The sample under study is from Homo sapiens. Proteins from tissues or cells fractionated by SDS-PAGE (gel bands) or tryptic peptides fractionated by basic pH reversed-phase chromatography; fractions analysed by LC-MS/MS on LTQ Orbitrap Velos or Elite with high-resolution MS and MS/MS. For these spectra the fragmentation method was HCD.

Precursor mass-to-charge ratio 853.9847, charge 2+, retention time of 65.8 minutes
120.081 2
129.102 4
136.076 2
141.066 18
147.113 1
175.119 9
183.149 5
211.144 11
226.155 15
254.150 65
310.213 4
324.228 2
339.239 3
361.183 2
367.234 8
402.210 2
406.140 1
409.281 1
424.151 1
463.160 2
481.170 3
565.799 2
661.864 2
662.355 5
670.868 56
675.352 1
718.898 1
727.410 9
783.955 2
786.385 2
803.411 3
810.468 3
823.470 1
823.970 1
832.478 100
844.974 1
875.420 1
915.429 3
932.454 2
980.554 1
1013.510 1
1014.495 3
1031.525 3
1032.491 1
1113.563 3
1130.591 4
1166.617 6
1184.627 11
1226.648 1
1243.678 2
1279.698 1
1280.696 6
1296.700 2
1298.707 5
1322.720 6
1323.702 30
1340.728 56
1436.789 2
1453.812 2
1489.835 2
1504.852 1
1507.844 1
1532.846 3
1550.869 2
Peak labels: 254.150 b2, 1340.728 y12, 670.868 y12²⁺, 1323.702 y12-NH3, 141.066 b1, 226.155 a2, 211.144 int. IP, 175.119 y1, 727.410 y13²⁺, 367.234 b3, 1322.720 y12-H2O, 662.355 y12-NH3²⁺, 183.149 int. IP-CO, 1130.591 y10, 310.213 int. PIV, 1113.563 y10-NH3, 1031.525 y9, 1014.495 y9-NH3, 1532.846 b14, 339.239 a3, 915.429 y8-NH3, 803.411 y7, 932.454 y8, 324.228 int. LIP, 1453.812 y13, 361.183 y3, 1243.678 y11, 661.864 y12-H2O²⁺, 402.210 y7²⁺, 1436.789 y13-NH3, 786.385 y7-NH3, 783.955 y14²⁺, 565.799 y10²⁺, 409.281 int. PIVV, 1226.648 y11-NH3, 844.974 precursor-H2O²⁺, 675.352 y6, 718.898 y13-NH3²⁺, 1013.510 y9-H2O, 1504.852 a14
First choice: (carb)-PLIPIVVEQTGRGER
Conf.: firm, 99%
Close rivals: none found
Modifications: carbamylation on the N-terminus; Mass error: +4.3 ppm; Explained intensity: 69%; Bonds covered: 11 of 14; Measured neutral mass: 1705.955 Da; Order not shown by the fragments: T10-R12, G13-E14